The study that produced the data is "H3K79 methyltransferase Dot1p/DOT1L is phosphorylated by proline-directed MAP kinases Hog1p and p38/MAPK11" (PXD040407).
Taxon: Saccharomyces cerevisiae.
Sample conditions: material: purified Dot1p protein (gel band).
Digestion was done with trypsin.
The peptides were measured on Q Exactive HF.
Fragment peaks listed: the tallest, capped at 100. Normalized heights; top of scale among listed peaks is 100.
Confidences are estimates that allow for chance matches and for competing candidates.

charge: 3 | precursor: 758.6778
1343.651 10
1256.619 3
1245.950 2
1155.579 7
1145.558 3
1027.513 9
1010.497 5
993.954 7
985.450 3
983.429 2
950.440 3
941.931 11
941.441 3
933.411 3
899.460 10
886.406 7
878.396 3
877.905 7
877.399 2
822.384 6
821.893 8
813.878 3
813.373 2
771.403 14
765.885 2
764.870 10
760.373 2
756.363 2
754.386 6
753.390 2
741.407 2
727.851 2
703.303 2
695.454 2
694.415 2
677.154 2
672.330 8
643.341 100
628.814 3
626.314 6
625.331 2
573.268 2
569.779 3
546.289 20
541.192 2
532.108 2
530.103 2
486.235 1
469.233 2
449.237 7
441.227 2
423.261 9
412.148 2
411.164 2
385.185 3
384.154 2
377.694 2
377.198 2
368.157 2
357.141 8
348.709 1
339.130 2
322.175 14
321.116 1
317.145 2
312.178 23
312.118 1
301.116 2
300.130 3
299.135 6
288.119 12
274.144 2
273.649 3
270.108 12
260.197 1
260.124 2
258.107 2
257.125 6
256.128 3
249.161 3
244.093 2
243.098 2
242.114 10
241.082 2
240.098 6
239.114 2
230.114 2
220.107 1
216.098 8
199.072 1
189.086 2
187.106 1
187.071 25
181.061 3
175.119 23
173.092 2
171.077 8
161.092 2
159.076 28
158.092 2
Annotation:
  158.092 y(1)-NH3
  159.076 a(2)
  161.092 int. TS-CO
  171.077 int. TS-H2O
  173.092 int. AT
  175.119 y(1)
  187.071 b(2)
  189.086 int. TS
  216.098 int. SQ
  230.114 int. TQ
  240.098 int. QE-H2O
  244.093 int. EN
  257.125 int. QQ
  258.107 int. QE
  260.124 a(3)
  270.108 b(3)-H2O
  273.649 y(4)++
  288.119 b(3)
  299.135 int. TSQ-H2O
  300.130 int. NGQ
  301.116 int. ENG
  312.178 y(2)
  317.145 int. TSQ
  322.175 y(5)++
  357.141 b(4)-H2O
  377.694 y(6)-NH3++
  385.185 int. QQQ
  449.237 y(3)
  469.233 int. PPHH
  546.289 y(4)
  569.779 y(9)-NH3++
  626.314 y(5)-NH3
  628.814 y(10)++
  643.341 y(5)
  672.330 y(11)++
  727.851 y(12)-NH3++
  756.363 y(13)-NH3++
  764.870 y(13)++
  771.403 y(6)
  813.373 y(14)-NH3++
  813.878 y(14)-NH3++ 13C
  821.893 y(14)++
  877.905 y(15)-NH3++
  886.406 y(15)++
  899.460 y(7)
  941.441 y(16)-H2O++
  941.931 y(16)-NH3++
  950.440 y(16)++
  985.450 y(17)-NH3++
  993.954 y(17)++
  1010.497 y(8)-NH3
  1027.513 y(8)
  1155.579 y(9)
  1256.619 y(10)
  1343.651 y(11)
Putative peptide: DATSQENGQSTQQQQPPHHR
Match confidence: secure, 99%
Mods: none; Elemental formula: C90H140N34O36; Error: -2.4 ppm; Share of listed intensity explained: 81%; Cleavages seen: 17 of 19; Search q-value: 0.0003; Taxon: Saccharomyces cerevisiae; Residues whose order the peaks leave open: D1-A2, G8-Q9